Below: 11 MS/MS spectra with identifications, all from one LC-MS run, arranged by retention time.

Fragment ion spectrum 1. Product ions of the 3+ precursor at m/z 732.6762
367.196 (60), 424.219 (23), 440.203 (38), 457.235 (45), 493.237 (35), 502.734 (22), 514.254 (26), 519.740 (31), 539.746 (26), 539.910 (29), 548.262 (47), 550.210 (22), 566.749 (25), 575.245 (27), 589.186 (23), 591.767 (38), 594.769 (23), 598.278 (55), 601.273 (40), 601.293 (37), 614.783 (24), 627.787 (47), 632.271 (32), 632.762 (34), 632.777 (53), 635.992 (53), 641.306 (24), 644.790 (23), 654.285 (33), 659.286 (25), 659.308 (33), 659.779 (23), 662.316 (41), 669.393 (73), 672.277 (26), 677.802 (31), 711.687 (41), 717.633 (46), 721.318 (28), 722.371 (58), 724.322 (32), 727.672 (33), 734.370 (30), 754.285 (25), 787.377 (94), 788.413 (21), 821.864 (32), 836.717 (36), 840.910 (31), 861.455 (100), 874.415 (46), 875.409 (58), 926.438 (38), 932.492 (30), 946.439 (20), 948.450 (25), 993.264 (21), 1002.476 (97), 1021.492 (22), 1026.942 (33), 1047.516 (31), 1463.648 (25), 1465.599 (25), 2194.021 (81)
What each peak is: 367.196 [y7++] | 861.455 [y8 +Q] | 932.492 [y9 +A] | 1047.516 [y10 +D] | 457.235 [b4] | 659.308 [b6 +AM] | 787.377 [b7 +Q] | 874.415 [b8 +S] | 1002.476 [b10 +AG] | 575.245 [b11++ +M[Oxidation]] | 632.762 [b12++ +D] | 1463.648 [b14 +AQ] | 669.393 [y7-CH4SO] | 641.306 [b6-H2O] | 566.749 [b11-NH3++] | 659.286 [b13-H2O++] | 659.779 [b13-NH3++] | 821.864 [b16-NH3++]
Best hit: KAQEAMQSAGM[Oxidation]DAQPVM[Oxidation]TAAK, very likely, 90%

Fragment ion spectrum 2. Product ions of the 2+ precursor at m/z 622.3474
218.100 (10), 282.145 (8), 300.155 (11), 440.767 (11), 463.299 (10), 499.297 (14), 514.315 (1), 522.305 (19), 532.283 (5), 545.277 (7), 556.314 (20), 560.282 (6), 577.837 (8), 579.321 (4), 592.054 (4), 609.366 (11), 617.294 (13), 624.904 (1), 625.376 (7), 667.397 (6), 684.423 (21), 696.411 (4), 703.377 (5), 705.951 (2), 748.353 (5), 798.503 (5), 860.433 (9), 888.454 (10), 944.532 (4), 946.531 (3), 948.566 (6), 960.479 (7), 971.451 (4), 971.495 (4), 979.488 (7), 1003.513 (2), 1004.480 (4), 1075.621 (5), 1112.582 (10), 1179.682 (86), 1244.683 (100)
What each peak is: 499.297 [y5] | 556.314 [y6 +G] | 684.423 [y7 +K] | 944.532 [y9 +M[Oxidation]I] | 522.305 [y10++ +V] | 300.155 [b3 +AEV] | 560.282 [b5 +M[Oxidation]I] | 667.397 [y7-NH3] | 282.145 [b3-H2O] | 532.283 [a5]
Best hit: AEVM[Oxidation]IKGPGLGR, very likely, 90%

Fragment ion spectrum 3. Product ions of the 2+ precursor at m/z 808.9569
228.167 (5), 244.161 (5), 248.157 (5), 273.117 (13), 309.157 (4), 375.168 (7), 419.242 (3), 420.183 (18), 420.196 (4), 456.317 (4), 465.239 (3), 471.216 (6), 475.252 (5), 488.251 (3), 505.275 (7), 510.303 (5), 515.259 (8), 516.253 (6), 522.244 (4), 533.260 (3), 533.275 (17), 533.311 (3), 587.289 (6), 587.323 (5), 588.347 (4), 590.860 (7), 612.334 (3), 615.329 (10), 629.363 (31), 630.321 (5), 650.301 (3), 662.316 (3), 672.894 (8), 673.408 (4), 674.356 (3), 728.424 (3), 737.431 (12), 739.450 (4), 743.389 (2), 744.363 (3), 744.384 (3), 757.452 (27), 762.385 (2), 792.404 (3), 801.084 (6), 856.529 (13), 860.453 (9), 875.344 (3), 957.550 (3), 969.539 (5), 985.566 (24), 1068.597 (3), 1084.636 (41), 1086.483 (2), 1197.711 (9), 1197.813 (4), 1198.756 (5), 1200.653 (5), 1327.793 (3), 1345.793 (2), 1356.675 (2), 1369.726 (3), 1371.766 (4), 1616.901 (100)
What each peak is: 248.157 [y2 +TK] | 629.363 [y6] | 757.452 [y7 +K] | 856.529 [y8 +V] | 985.566 [y9 +E] | 1084.636 [y10 +V] | 1197.711 [y11 +I] | 672.894 [y12++ +F] | 273.117 [b3 +SGQ] | 420.183 [b4 +F] | 533.275 [b5 +I] | 860.453 [b8 +VEV] | 1369.726 [b13] | 612.334 [y6-NH3] | 739.450 [y7-H2O] | 590.860 [y11-NH3++] | 728.424 [y13-NH3++] | 515.259 [b5-H2O] | 516.253 [b5-NH3] | 744.363 [b7-NH3] | 505.275 [a5] | 1616.901 [precursor] | 228.167 [internal VK]
Best hit: SGQFIVEVKPQGVTK, near certain, 99%

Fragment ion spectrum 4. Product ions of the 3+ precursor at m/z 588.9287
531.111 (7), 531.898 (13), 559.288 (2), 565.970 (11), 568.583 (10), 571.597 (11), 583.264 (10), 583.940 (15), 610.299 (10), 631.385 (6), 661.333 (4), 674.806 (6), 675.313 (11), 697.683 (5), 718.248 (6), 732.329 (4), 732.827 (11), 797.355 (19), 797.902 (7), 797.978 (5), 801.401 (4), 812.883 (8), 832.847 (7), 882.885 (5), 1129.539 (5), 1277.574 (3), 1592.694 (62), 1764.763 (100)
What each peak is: 1277.574 [y10] | 674.806 [y11++ +A] | 732.329 [y12++ +D] | 1592.694 [y13 +E] | 718.248 [b7] | 583.264 [precursor-NH3+++] | 882.885 [precursor++] | 1764.763 [precursor]
Best hit: TAEDADDARFDYFTK, very likely, 90%

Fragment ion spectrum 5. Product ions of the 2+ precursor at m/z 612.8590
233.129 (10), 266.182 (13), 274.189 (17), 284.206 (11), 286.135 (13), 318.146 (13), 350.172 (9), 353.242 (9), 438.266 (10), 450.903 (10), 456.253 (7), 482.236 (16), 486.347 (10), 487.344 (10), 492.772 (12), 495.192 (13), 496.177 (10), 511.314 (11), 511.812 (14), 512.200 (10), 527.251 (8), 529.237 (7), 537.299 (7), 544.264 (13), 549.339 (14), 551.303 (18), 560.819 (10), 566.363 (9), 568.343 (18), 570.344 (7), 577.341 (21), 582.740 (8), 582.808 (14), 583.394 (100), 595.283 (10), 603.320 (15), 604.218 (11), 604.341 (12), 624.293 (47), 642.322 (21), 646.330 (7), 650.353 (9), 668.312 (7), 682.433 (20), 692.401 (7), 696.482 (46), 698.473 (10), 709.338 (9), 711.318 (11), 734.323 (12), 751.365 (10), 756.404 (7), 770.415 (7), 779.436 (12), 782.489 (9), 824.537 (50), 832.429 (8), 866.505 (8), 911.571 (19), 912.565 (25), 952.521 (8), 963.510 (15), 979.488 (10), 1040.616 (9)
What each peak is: 274.189 [y2 +VR] | 486.347 [y4 +LV] | 583.394 [y5 +P] | 696.482 [y6 +I] | 824.537 [y7 +Q] | 911.571 [y8 +S] | 577.341 [y10++ +NQ] | 529.237 [b5] | 642.322 [b6 +I] | 566.363 [y5-NH3] | 511.314 [y9-H2O++] | 511.812 [y9-NH3++] | 604.341 [precursor-NH3++]
Best hit: ANQSQIPLVVR, near certain, 99%

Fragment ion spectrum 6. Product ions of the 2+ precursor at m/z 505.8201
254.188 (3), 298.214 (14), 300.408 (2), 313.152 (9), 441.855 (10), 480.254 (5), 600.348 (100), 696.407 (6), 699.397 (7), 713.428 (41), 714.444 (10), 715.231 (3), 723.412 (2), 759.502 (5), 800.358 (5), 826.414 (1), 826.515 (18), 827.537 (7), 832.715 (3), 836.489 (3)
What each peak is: 600.348 [y5] | 713.428 [y6 +L] | 826.515 [y7 +I] | 298.214 [b3 +ALI] | 696.407 [y6-NH3] | 313.152 [internal PSQ]
Best hit: ALILPSQIR, very likely, 90%

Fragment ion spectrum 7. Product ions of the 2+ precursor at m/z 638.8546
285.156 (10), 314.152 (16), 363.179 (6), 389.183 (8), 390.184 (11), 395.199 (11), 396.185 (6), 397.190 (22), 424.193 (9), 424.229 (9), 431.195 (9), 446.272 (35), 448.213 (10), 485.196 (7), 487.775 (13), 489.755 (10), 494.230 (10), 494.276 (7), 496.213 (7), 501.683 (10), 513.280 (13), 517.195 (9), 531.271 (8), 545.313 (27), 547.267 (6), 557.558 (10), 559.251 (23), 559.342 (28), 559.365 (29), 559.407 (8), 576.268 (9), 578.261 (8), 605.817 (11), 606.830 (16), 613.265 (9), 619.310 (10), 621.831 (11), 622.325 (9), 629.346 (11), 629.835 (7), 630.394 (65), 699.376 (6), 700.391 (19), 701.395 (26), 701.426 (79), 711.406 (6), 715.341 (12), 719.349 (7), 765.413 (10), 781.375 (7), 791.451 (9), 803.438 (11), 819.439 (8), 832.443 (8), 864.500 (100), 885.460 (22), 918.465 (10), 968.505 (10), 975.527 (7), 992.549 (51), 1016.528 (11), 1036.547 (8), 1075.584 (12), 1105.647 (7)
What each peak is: 446.272 [y4] | 559.365 [y5 +L] | 630.394 [y6 +A] | 701.426 [y7 +A] | 864.500 [y8 +Y] | 992.549 [y9 +Q] | 1105.647 [y10 +L] | 285.156 [b3 +GNL] | 576.268 [b5 +QY] | 918.465 [b9] | 424.229 [y8-NH3++] | 975.527 [y9-NH3] | 487.775 [y9-H2O++] | 395.199 [b4-H2O] | 396.185 [b4-NH3] | 559.251 [b5-NH3]
Best hit: GNLQYAALSALR, near certain, 99%

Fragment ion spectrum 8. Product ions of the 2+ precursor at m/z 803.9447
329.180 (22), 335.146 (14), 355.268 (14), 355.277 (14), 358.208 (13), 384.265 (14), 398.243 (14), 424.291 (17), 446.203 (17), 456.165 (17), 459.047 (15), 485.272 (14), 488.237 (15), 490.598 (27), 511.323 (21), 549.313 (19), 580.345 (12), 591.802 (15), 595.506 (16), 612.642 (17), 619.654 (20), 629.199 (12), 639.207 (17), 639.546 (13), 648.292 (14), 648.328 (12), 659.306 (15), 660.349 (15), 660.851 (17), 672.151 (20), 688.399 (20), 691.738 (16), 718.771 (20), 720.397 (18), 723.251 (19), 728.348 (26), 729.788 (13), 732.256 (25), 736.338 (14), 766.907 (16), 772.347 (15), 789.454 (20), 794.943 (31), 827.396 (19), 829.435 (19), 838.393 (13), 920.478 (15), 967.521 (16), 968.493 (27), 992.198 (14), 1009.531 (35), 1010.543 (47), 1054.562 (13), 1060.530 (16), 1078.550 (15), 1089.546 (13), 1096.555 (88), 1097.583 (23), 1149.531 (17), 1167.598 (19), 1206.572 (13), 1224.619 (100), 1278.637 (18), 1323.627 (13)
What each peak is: 688.399 [y6] | 1009.531 [y9 +GYT] | 1096.555 [y10 +S] | 1167.598 [y11 +A] | 1224.619 [y12 +G] | 511.323 [b6] | 1078.550 [y10-H2O] | 660.349 [y13-H2O++] | 580.345 [b7-H2O] | 794.943 [precursor-H2O++] | 329.180 [internal LGAS] | 660.851 [y13-H2O++ isotope]
Best hit: IGVLGASGYTGTEIIR, very likely, 90%

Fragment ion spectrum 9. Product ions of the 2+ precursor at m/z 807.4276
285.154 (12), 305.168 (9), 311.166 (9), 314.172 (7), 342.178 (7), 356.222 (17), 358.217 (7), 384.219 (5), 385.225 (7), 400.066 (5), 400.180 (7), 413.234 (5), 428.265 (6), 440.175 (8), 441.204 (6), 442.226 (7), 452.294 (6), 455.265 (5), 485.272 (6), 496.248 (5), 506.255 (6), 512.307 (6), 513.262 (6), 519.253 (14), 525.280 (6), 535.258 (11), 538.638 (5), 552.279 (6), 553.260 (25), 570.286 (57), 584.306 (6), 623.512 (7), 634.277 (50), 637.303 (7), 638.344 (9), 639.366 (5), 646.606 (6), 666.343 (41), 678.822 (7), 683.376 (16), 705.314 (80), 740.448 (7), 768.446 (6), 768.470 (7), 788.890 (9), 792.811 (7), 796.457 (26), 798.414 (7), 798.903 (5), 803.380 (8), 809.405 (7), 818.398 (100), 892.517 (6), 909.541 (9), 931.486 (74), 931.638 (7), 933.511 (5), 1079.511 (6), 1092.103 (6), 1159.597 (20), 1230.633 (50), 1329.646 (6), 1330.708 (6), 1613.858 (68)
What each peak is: 519.253 [y4] | 634.277 [y5 +D] | 705.314 [y6 +A] | 818.398 [y7 +I] | 931.486 [y8 +I] | 1159.597 [y10 +DI] | 1230.633 [y11 +A] | 285.154 [b3 +IGN] | 384.219 [b4 +V] | 455.265 [b5 +A] | 570.286 [b6 +D] | 683.376 [b7 +I] | 796.457 [b8 +I] | 909.541 [b9 +I] | 552.279 [b6-H2O] | 553.260 [b6-NH3] | 666.343 [b7-NH3] | 892.517 [b9-NH3] | 798.414 [precursor-H2O++] | 798.903 [precursor-NH3++] | 1613.858 [precursor] | 342.178 [internal GNVA] | 400.180 [internal NVAD]
Best hit: IGNVADIIIADQSER, near certain, 99%

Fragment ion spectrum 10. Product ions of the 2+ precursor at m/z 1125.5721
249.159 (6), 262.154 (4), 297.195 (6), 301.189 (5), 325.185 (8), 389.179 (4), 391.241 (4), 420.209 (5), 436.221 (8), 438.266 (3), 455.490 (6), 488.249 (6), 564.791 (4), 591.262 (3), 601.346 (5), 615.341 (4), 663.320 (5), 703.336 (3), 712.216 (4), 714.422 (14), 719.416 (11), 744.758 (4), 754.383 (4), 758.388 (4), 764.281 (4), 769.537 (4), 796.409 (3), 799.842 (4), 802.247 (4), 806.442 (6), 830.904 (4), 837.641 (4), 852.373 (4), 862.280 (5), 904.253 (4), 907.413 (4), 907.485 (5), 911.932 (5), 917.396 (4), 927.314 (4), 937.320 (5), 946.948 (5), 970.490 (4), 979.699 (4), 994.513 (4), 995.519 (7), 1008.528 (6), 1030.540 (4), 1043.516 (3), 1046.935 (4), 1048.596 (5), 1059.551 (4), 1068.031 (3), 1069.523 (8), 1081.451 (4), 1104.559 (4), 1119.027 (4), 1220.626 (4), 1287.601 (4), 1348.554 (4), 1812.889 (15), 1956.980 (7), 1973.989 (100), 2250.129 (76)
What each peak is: 719.416 [y6] | 806.442 [y7 +S] | 907.485 [y8 +T] | 994.513 [y9 +S] | 1220.626 [y11 +PE] | 1973.989 [y18] | 601.346 [b5] | 714.422 [b6 +I] | 1030.540 [b9 +DSN] | 1956.980 [y18-NH3] | 249.159 [a2] | 2250.129 [precursor] | 488.249 [internal YPQV]
Best hit: LYPQVIDSNPESTSPFLSQK, very likely, 90%

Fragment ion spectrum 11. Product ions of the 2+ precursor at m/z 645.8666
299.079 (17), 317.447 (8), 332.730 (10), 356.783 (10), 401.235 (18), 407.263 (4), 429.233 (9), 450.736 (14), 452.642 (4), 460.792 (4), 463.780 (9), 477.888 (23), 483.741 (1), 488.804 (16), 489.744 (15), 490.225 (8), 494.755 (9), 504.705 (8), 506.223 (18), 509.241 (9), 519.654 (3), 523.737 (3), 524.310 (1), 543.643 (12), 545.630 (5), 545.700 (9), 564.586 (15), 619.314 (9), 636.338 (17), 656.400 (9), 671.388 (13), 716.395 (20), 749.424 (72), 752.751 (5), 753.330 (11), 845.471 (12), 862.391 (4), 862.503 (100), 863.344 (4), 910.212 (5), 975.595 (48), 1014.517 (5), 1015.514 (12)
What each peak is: 407.263 [y3 +FIK] | 636.338 [y5 +ND] | 749.424 [y6 +L] | 862.503 [y7 +L] | 975.595 [y8 +L] | 429.233 [b4] | 619.314 [y5-NH3] | 845.471 [y7-NH3] | 524.310 [b5-H2O] | 1014.517 [b9-NH3]
Best hit: DSLLLLNDFIK, near certain, 99%

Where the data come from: The sample was obtained from Nicotiana benthamiana. The study searches for host protein partners of the beet necrotic yellow vein virus silencing suppressor p14 in Nicotiana benthamiana leaves. Partners were captured by anti-Flag immunoprecipitation of transiently expressed Flag-p14 (against untagged p14) and by TurboID proximity labelling of TurboID-EYFP-p14 (against TurboID-EYFP), three biological replicates per construct, followed by LC-MS/MS. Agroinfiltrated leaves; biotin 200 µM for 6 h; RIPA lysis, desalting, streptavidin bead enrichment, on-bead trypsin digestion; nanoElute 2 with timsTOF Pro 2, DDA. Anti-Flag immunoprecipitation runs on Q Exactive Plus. Experimental condition: material: leaf; treatment: TurboID-EYFP-p14 (bait); extract: streptavidin enrichment of biotinylated proteins; dose: 200 µM biotin; time: 40 h post-infiltration plus 6 h biotin; method: timsTOF Pro 2, DDA. Peptides were produced with trypsin as the protease.